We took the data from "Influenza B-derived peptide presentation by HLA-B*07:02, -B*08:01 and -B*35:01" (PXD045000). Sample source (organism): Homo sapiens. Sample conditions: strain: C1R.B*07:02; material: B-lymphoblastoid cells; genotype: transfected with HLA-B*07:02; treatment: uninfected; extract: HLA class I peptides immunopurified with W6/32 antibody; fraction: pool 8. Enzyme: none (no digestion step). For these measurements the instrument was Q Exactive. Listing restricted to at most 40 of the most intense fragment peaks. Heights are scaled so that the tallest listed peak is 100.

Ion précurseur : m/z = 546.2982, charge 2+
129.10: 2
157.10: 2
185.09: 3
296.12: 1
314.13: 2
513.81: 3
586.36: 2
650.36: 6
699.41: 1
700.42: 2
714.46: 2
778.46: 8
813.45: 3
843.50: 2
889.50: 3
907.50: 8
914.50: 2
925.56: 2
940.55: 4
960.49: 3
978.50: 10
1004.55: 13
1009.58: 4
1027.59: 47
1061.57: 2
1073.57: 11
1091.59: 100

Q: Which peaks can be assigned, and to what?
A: 650.36 [y5] | 778.46 [y6] | 907.50 [y7] | 1004.55 [y8] | 185.09 [b2] | 314.13 [b3] | 813.45 [b7] | 960.49 [b8] | 714.46 [y6-CH4SO] | 843.50 [y7-CH4SO] | 889.50 [y7-H2O] | 940.55 [y8-CH4SO] | 296.12 [b3-H2O] | 157.10 [a2] | 1091.59 [p]

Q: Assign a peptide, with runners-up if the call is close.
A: SPEKSRKM[Oxidation]L, very high

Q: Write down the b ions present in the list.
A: b2, b3, b7 and b8.

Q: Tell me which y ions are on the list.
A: y5, y6, y7 and y8.

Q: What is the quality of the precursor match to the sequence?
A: Calculated m/z 546.2975 implies an error of +1.3 ppm.

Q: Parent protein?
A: Protein cramped-like (CRAMP1, Q96RY5), residues 1171 to 1179.